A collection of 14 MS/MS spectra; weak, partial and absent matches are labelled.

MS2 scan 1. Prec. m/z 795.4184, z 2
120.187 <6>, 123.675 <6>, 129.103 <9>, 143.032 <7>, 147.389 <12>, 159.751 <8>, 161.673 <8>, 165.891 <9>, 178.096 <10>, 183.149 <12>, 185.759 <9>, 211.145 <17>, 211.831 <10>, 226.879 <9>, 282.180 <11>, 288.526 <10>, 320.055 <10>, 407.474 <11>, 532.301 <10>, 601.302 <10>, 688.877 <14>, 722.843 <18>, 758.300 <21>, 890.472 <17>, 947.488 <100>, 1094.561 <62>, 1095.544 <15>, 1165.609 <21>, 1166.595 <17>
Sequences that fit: {"VDPLAFGPNEQFKK": "90%"}
Mass error: -1.7 ppm
Interpreted peaks: y7 = 890.472; y8 = 947.488; y9 = 1094.561; y10 = 1165.609; y1-H2O = 129.103; internal-PL-CO = 183.149; internal-PL = 211.145; internal-PLA = 282.180

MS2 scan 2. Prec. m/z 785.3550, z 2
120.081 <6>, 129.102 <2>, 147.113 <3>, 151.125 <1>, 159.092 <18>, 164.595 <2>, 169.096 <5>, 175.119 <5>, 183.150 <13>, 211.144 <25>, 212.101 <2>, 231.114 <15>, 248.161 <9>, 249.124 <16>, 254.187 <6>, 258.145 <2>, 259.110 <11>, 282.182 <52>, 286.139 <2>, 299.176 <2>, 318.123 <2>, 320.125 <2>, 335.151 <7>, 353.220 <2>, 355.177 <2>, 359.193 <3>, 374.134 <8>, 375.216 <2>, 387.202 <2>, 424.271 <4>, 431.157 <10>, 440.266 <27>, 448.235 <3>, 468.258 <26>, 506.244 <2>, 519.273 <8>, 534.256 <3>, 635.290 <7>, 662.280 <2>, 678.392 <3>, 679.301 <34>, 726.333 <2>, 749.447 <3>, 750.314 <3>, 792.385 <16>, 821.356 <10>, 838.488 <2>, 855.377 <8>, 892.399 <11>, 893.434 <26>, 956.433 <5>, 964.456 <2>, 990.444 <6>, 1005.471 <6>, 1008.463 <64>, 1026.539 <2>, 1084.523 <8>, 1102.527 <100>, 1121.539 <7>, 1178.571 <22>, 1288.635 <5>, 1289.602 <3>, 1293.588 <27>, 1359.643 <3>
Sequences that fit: {"EFDGLDTIC(cam)AIC(cam)R": "99%"}
Mass error: -0.6 ppm
Interpreted peaks: y1 = 175.119; y2 = 335.151; y3 = 448.235; y4 = 519.273; y5 = 679.301; y6 = 792.385; y7 = 893.434; y8 = 1008.463; y9 = 1121.539; y10 = 1178.571; y11 = 1293.588; y2-NH3 = 318.123; y5-NH3 = 662.280; y8-H2O = 990.444; b2-H2O = 259.110; b3-H2O = 374.134; b4-H2O = 431.157; a2 = 249.124; internal-DGL = 286.139; internal-FDG = 320.125; imm. F = 120.081

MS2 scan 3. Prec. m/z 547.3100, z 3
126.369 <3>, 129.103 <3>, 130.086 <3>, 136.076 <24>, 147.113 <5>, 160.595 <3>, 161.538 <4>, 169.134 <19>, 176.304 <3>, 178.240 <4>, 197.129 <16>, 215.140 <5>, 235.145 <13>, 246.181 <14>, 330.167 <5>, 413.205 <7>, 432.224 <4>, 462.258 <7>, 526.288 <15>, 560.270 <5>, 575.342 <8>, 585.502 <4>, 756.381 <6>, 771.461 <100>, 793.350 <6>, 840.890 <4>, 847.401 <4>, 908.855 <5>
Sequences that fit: {"EITPVSEIPVITDVK": "90%"}
Mass error: +0.1 ppm
Interpreted peaks: y1 = 147.113; y2 = 246.181; y4 = 462.258; y5 = 575.342; y7 = 771.461; b7 = 756.381; y1-H2O = 129.103; y1-NH3 = 130.086; a2 = 215.140; internal-PV-CO = 169.134; internal-PV = 197.129; internal-SEI = 330.167; internal-PVSE = 413.205; internal-PVSEI = 526.288

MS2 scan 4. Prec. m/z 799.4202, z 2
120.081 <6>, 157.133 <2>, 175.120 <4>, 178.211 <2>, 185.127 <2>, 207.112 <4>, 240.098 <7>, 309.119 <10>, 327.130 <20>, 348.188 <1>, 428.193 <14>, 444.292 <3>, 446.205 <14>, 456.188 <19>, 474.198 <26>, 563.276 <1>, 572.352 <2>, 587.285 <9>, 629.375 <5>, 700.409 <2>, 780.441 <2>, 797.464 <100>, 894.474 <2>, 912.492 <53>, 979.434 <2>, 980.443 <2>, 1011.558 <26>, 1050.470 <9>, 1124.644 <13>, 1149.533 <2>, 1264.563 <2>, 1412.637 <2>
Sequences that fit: {"(pyro)-QQSFLVDPAGQGLVR": "99%"}
Mass error: -0.1 ppm
Interpreted peaks: y1 = 175.120; y4 = 444.292; y5 = 572.352; y6 = 629.375; y7 = 700.409; y8 = 797.464; y9 = 912.492; y10 = 1011.558; y11 = 1124.644; b2 = 240.098; b3 = 327.130; b4 = 474.198; b5 = 587.285; y8-NH3 = 780.441; y9-H2O = 894.474; b3-H2O = 309.119; b4-H2O = 456.188; a4 = 446.205; imm. F = 120.081

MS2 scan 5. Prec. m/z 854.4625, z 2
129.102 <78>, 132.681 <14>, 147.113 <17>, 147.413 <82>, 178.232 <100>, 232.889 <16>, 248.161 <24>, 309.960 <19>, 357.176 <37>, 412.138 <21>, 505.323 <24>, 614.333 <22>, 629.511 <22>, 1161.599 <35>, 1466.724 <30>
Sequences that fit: {"KLGTFEIEDQISVTK": "90%"}
Mass error: +0.8 ppm
Interpreted peaks: y1 = 147.113; y2 = 248.161; y13 = 1466.724; b10 = 1161.599; y1-H2O = 129.102

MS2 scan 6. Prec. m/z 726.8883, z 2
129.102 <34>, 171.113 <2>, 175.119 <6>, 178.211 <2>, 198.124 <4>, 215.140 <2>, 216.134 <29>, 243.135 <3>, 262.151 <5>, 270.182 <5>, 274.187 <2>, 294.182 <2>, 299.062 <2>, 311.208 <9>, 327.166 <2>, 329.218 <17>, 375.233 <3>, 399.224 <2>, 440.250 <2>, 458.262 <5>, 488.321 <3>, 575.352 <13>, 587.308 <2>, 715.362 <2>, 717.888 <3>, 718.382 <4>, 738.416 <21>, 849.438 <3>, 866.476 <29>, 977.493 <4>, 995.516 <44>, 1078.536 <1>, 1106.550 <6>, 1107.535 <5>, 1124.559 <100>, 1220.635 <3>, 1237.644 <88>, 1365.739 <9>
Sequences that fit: {"SKIEEQYSLLSR": "99%"}
Mass error: +0.0 ppm
Interpreted peaks: y1 = 175.119; y2 = 262.151; y3 = 375.233; y4 = 488.321; y5 = 575.352; y6 = 738.416; y7 = 866.476; y8 = 995.516; y9 = 1124.559; y10 = 1237.644; y11 = 1365.739; b2 = 216.134; b3 = 329.218; b4 = 458.262; b5 = 587.308; b6 = 715.362; b9 = 1078.536; y9-H2O = 1106.550; y9-NH3 = 1107.535; b2-H2O = 198.124; b3-H2O = 311.208; b4-H2O = 440.250; prec-H2O 2+ = 717.888; prec-NH3 2+ = 718.382; internal-IE-CO = 215.140; internal-IE = 243.135

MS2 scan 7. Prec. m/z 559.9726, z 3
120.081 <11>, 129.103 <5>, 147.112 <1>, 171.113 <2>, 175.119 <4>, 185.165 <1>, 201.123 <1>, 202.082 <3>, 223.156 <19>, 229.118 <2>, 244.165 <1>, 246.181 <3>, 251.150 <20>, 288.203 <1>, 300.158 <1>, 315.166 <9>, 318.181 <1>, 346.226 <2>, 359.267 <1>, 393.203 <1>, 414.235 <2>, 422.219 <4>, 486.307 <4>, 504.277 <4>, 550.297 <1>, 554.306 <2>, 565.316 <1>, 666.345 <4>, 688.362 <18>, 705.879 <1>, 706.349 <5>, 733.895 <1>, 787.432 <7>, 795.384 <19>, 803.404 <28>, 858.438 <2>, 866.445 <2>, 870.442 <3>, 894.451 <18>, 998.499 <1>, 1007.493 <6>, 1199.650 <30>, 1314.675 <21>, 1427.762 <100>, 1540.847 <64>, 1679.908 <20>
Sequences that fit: {"HLLDALQEQLRGER": "90%"}
Mass error: +0.1 ppm
Interpreted peaks: y1 = 175.119; y10 = 1199.650; y11 = 1314.675; y12 = 1427.762; y13 = 1540.847; b2 = 251.150; b5 = 550.297; y7-NH3 = 870.442; y8-NH3 = 998.499; b3-H2O = 346.226; a2 = 223.156; internal-LD-CO = 201.123; internal-LD = 229.118; internal-LDA = 300.158

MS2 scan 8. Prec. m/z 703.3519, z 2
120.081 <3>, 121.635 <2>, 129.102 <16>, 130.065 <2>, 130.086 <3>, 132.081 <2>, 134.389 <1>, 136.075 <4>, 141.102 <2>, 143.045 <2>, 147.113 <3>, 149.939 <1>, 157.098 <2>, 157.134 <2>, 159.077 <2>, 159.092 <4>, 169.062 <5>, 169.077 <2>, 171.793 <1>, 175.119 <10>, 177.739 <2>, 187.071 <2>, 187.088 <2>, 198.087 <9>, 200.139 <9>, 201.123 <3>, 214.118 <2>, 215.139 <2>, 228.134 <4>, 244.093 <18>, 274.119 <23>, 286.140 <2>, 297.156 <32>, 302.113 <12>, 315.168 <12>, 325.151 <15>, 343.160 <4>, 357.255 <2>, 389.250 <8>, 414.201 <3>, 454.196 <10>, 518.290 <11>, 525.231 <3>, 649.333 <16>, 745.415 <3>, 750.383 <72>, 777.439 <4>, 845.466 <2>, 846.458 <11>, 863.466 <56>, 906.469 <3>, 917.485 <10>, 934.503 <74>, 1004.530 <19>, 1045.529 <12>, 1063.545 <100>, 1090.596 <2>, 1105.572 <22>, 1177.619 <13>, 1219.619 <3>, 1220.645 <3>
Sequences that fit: {"EGGVEALTMETLR": "99%"}
Mass error: -1.9 ppm
Interpreted peaks: y1 = 175.119; y3 = 389.250; y4 = 518.290; y5 = 649.333; y6 = 750.383; y7 = 863.466; y8 = 934.503; y9 = 1063.545; b2 = 187.071; b3 = 244.093; b4 = 343.160; y9-H2O = 1045.529; b2-H2O = 169.062; b4-H2O = 325.151; b5-H2O = 454.196; b6-H2O = 525.231; a2 = 159.077; a4 = 315.168; internal-GV-CO = 129.102; internal-GV = 157.098; internal-GGV = 214.118; internal-LT = 215.139; internal-GVE = 286.140

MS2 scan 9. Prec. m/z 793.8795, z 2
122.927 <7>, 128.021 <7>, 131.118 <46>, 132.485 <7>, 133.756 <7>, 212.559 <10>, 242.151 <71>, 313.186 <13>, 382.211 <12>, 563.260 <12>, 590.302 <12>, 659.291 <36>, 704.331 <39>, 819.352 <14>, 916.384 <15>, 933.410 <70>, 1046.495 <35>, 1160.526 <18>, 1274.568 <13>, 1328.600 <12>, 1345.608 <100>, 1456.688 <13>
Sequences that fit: {"LQANNLNDNQNSNK": "99%"}
Mass error: -0.0 ppm
Interpreted peaks: y6 = 704.331; y7 = 819.352; y8 = 933.410; y9 = 1046.495; y10 = 1160.526; y11 = 1274.568; y12 = 1345.608; b2 = 242.151; b3 = 313.186; y8-NH3 = 916.384

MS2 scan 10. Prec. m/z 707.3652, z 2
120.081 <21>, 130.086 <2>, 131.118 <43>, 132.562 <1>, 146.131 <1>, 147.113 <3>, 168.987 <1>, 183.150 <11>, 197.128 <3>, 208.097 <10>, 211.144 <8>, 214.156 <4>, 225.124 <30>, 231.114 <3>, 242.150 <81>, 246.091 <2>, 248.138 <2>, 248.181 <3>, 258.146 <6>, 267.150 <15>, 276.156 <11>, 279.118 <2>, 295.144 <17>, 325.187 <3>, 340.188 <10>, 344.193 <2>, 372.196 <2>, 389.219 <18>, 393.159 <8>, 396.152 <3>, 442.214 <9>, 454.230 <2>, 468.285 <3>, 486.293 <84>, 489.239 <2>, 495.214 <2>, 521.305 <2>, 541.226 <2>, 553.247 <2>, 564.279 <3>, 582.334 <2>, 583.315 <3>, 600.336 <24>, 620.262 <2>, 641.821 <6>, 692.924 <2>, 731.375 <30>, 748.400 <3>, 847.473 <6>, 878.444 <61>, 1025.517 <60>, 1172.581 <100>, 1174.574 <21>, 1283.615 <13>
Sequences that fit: {"LQFFFMNPIEK": "99%"}
Mass error: -0.3 ppm
Interpreted peaks: y1 = 147.113; y2 = 276.156; y4 = 486.293; y5 = 600.336; y6 = 731.375; y7 = 878.444; y8 = 1025.517; y9 = 1172.581; b2 = 242.150; b3 = 389.219; y1-NH3 = 130.086; y2-H2O = 258.146; y4-H2O = 468.285; y5-NH3 = 583.315; y10-NH3 = 1283.615; y10-H2O 2+ = 641.821; b2-NH3 = 225.124; b3-NH3 = 372.196; a2 = 214.156; internal-PI-CO = 183.150; internal-PI = 211.144; internal-MN = 246.091; internal-FF-CO = 267.150; internal-FM = 279.118; internal-FF = 295.144; internal-NPI = 325.187; internal-PIE = 340.188; internal-FMN = 393.159; internal-FFF = 442.214; internal-NPIE = 454.230; imm. F = 120.081

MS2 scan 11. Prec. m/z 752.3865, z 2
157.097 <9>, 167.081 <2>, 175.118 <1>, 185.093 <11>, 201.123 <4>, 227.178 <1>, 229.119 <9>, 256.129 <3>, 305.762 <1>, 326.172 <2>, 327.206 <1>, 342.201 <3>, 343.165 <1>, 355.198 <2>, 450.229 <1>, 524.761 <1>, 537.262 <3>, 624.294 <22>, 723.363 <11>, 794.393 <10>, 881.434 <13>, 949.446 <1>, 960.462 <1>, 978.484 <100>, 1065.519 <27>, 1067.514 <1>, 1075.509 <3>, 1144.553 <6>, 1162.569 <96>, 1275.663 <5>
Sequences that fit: {"LDIPSPSAVSSSSTR": "99%"}
Mass error: +0.5 ppm
Interpreted peaks: y1 = 175.118; y4 = 450.229; y5 = 537.262; y6 = 624.294; y7 = 723.363; y8 = 794.393; y9 = 881.434; y10 = 978.484; y11 = 1065.519; y12 = 1162.569; y13 = 1275.663; b2 = 229.119; b3 = 342.201; y10-H2O = 960.462; y12-H2O = 1144.553; a2 = 201.123; internal-PS-CO = 157.097; internal-PS-H2O = 167.081; internal-PS = 185.093; internal-PSA = 256.129; internal-DIP = 326.172; internal-PSAV = 355.198

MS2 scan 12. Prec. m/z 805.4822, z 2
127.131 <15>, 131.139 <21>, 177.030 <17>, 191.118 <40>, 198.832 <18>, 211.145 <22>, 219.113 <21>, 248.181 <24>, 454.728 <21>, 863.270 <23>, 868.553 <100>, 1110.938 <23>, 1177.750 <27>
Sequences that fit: {"AFVDPLVPLLVDALK": "60%", "another sequence or form": "40%"}
Interpreted peaks: y8 = 868.553; y11 = 1177.750; b2 = 219.113; a2 = 191.118; internal-PL = 211.145

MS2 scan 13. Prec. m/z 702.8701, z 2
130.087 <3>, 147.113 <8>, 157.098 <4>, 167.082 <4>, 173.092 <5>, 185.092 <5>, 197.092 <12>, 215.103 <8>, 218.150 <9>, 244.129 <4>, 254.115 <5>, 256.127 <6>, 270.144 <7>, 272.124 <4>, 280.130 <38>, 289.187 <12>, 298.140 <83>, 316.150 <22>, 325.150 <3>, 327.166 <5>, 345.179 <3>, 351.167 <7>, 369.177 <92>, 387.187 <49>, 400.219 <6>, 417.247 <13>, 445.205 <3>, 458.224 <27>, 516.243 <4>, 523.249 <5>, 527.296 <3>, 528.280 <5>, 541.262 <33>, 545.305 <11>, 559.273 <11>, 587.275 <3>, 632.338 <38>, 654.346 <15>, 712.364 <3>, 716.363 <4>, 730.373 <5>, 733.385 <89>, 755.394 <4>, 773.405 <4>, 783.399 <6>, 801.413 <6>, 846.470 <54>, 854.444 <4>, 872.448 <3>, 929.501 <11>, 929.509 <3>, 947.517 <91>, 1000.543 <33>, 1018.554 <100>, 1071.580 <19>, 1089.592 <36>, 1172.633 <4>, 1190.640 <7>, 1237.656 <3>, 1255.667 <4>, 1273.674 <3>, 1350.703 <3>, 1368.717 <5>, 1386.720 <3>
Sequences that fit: {"(ac)-ATTAATLTSQQAAK": "99%"}
Mass error: +0.0 ppm
Interpreted peaks: y1 = 147.113; y2 = 218.150; y3 = 289.187; y4 = 417.247; y5 = 545.305; y6 = 632.338; y7 = 733.385; y8 = 846.470; y9 = 947.517; y10 = 1018.554; y11 = 1089.592; y12 = 1190.640; b2 = 215.103; b3 = 316.150; b4 = 387.187; b5 = 458.224; b6 = 559.273; b8 = 773.405; y1-NH3 = 130.087; y4-NH3 = 400.219; y5-NH3 = 528.280; y7-NH3 = 716.363; y9-H2O = 929.509; y10-H2O = 1000.543; y11-H2O = 1071.580; y12-H2O = 1172.633; y13-H2O = 1273.674; b2-H2O = 197.092; b3-H2O = 298.140; b4-H2O = 369.177; b6-H2O = 541.262; b7-H2O = 654.346; b8-H2O = 755.394; internal-TA = 173.092; internal-TAA = 244.129; internal-TTAA = 345.179; internal-TSQQ = 445.205

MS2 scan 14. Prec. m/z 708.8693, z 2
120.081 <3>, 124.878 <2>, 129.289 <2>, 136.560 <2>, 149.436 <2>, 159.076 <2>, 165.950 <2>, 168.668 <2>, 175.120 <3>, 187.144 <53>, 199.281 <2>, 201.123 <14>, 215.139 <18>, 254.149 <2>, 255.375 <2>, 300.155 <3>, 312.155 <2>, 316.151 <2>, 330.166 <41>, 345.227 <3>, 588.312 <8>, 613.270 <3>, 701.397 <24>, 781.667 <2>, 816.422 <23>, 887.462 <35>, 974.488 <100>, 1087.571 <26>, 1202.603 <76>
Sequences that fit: {"TLDISADLNELGR": "99%"}
Mass error: -1.1 ppm
Interpreted peaks: y1 = 175.120; y3 = 345.227; y5 = 588.312; y6 = 701.397; y7 = 816.422; y8 = 887.462; y9 = 974.488; y10 = 1087.571; y11 = 1202.603; b2 = 215.139; b3 = 330.166; b3-H2O = 312.155; a2 = 187.144; internal-SA = 159.076; internal-IS = 201.123; internal-ADL = 300.155; internal-DIS = 316.151

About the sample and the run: Organisms in this study: Spodoptera frugiperda and Trichoplusia ni. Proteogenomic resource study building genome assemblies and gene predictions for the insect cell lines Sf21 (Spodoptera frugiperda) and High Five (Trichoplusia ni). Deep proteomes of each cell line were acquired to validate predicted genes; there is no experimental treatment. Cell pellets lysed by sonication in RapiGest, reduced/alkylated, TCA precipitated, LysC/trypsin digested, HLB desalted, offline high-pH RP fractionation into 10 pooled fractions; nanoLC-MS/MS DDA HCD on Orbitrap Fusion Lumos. Protein digestion was performed with trypsin. Processing: isotope clusters collapsed and converted to charge 1; other peaks left as measured.